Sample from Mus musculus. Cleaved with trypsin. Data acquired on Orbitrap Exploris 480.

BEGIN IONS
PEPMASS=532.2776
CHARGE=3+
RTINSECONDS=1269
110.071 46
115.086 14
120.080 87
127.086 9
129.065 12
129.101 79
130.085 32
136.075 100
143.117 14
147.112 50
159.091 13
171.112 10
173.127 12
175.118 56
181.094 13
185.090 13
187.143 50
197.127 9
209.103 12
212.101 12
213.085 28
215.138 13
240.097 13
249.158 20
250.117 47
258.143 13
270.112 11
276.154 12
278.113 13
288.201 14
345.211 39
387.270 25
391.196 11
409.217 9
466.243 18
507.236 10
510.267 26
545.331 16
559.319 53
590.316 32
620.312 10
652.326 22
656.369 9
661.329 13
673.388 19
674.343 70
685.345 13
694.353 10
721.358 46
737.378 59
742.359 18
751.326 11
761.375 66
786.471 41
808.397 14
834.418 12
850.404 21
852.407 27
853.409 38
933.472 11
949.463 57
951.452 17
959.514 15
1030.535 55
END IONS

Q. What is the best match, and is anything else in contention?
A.
#1 TLAHSPNLSDGDLVR: confident, 99%

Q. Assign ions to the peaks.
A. 110.07 is H immonium, 175.12 is y_1, 187.14 is a_2, 197.13 is b_2-H2O, 215.14 is b_2, 387.27 is y_3, 409.22 is b_8-NH3 2+, 510.27 is b_5, 559.32 is y_5, 674.34 is y_6, 721.36 is b_7, 761.38 is y_7

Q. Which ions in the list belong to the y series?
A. y1, y3, y5, y6 and y7.

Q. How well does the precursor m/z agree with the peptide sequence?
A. Error -0.1 ppm vs. calculated m/z 532.2776.